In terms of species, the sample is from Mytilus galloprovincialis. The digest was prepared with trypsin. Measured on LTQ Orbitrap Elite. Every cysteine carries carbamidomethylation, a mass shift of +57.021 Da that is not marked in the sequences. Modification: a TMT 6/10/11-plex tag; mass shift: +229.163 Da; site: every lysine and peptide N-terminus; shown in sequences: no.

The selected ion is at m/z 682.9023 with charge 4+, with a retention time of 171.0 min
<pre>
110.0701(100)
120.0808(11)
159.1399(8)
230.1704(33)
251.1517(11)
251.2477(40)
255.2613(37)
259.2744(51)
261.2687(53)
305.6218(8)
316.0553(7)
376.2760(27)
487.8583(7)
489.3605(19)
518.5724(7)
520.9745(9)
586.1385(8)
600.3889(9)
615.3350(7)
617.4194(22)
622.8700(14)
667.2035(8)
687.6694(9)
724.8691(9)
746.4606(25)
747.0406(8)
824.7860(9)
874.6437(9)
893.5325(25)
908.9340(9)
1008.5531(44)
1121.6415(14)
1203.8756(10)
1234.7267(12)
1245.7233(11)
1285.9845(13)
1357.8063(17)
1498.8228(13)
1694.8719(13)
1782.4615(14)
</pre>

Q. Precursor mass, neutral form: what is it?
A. Evaluating 4 × (m/z − 1.00728) gives 2727.580 Da.

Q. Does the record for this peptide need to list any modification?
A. Modifications to report: none.

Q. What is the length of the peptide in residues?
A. The peptide is 18 residues long.

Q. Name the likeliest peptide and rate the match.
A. SKEELAAGLHLIDFEQLK
Probability: 0.99
Alternatives: none found

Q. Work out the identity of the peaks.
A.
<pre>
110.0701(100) [imm H]
120.0808(11) [imm F]
159.1399(8) [unknown]
230.1704(33) [whole tag]
251.1517(11) [int(LH)]
251.2477(40) [unknown]
255.2613(37) [unknown]
259.2744(51) [unknown]
261.2687(53) [unknown]
305.6218(8) [unknown]
316.0553(7) [unknown]
376.2760(27) [y1]
487.8583(7) [unknown]
489.3605(19) [y2]
518.5724(7) [unknown]
520.9745(9) [unknown]
586.1385(8) [unknown]
600.3889(9) [y3-NH3]
615.3350(7) [unknown]
617.4194(22) [y3]
622.8700(14) [b8^2]
667.2035(8) [unknown]
687.6694(9) [unknown]
724.8691(9) [unknown]
746.4606(25) [y4]
747.0406(8) [unknown]
824.7860(9) [unknown]
874.6437(9) [unknown]
893.5325(25) [y5]
908.9340(9) [unknown]
1008.5531(44) [y6]
1121.6415(14) [y7]
1203.8756(10) [unknown]
1234.7267(12) [y8]
1245.7233(11) [unknown]
1285.9845(13) [unknown]
1357.8063(17) [b9]
1498.8228(13) [unknown]
1694.8719(13) [unknown]
1782.4615(14) [unknown]
</pre>